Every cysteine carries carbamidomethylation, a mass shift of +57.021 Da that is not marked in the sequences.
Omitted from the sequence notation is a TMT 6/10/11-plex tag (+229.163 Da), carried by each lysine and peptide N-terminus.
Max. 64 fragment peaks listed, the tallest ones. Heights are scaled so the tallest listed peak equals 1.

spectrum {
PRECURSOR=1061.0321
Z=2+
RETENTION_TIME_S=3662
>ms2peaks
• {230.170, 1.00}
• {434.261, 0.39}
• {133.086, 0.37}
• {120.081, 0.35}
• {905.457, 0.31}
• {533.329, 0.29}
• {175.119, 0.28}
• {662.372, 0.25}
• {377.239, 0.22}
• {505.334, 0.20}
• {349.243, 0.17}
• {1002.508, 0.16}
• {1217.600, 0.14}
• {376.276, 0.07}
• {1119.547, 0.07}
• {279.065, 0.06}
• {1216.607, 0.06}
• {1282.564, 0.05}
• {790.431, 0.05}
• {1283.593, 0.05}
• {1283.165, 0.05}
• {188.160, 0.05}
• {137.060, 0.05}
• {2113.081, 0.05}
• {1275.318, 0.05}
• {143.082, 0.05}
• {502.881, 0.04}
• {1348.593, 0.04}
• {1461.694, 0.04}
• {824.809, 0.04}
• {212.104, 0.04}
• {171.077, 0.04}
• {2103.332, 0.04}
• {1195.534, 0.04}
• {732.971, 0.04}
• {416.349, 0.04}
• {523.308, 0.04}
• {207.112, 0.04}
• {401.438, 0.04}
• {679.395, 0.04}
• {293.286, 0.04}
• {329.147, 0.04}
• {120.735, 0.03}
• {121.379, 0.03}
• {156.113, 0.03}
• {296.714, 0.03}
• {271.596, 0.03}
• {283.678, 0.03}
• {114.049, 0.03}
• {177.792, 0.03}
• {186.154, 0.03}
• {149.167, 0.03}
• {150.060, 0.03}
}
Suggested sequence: FGVEQDVDM(+31.99)VFASFIR
Probability correct: 90%
Mods: dioxidation on M9; Formula: C93[13C]4H146N21[15N]O29S; Precursor mass error: +2.1 ppm; Matched intensity: 66%; Backbone bonds with an ion: 8 of 15; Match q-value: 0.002; Protein match: Pyruvate kinase PKM (Pkm, P52480); Residues: 231-246; Precursor neutral mass: 2120.050 Da
Interpreted peaks:
120.08: imm(F)
175.12: y1
230.17: cleaved tag
279.07: DM(+31.99) internal
349.24: a1
377.24: b1
434.26: b2
505.33: a3
533.33: b3
662.37: b4
790.43: b5
905.46: b6
1002.51: y8
1119.55: b8
1216.61: y10

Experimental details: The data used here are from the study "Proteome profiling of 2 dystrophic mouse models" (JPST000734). Taxonomy: Mus musculus. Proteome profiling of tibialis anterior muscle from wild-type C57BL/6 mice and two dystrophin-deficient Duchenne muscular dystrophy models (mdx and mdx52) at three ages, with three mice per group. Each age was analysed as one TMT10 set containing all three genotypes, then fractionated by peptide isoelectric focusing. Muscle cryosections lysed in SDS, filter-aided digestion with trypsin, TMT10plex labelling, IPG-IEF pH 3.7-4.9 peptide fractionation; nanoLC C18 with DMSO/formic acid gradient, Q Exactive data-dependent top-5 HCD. Conditions of this sample: strain: C57BL/6 background; material: tibialis anterior muscle; health: mixed: healthy and Duchenne muscular dystrophy models; time: 16 weeks of age; multiplexed genotypes: wild type, mdx, mdx52 (3 mice each); fraction: IEF fraction 65. The protease used was trypsin. Spectra were recorded on Q Exactive using HCD fragmentation.